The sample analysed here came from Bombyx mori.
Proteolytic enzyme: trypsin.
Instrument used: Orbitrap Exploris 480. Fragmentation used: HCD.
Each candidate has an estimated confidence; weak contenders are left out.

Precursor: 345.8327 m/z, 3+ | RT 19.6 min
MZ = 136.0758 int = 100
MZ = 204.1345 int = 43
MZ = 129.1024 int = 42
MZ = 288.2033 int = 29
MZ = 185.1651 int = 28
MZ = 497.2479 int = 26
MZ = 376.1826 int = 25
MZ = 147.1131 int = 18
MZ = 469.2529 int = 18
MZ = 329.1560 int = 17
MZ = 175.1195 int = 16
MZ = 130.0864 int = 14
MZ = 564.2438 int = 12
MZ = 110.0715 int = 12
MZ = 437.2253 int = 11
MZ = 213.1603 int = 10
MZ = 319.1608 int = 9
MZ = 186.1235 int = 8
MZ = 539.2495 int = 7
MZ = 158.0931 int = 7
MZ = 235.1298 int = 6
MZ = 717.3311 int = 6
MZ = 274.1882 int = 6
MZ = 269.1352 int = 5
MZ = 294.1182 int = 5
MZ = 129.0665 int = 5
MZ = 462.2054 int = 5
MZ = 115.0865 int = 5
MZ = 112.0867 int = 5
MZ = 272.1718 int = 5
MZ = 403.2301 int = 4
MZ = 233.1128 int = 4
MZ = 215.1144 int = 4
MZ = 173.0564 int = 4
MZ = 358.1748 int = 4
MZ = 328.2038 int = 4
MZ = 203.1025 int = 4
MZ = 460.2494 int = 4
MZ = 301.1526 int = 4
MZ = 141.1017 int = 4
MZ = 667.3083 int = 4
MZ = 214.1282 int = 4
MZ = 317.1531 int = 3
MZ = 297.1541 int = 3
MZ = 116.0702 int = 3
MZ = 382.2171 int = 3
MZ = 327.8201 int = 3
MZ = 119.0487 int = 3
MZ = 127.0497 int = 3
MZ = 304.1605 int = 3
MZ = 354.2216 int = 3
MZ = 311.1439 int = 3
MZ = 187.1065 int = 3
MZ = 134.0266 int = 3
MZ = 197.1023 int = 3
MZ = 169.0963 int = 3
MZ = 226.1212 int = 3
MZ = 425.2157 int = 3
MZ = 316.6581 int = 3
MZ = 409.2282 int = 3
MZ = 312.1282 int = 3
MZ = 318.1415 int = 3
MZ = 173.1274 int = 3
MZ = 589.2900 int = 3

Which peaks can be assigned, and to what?
y1 at 147.11; y2 at 204.13; y3 at 319.16; y4 at 376.18; y5 at 539.25; b2 at 173.06; b3 at 329.16; b5 at 497.25; b7 at 717.33; y1-H2O at 129.10; y1-NH3 at 130.09; y2-H2O at 186.12; y2-NH3 at 187.11; y3-H2O at 301.15; y4-H2O at 358.17; b3-H2O at 311.14; b3-NH3 at 312.13; a5 at 469.25; internal PA-CO at 141.10; internal PA at 169.10; internal GR at 214.13; internal GRPA at 382.22; imm R-NH3 at 112.09; imm Y at 136.08

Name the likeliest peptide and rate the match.
DGRPAYGDGK
Confidence: 99%

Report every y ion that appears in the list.
y1, y2, y3, y4 and y5.

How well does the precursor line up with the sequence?
Calculation gives m/z 345.8333, hence an error of -1.8 ppm.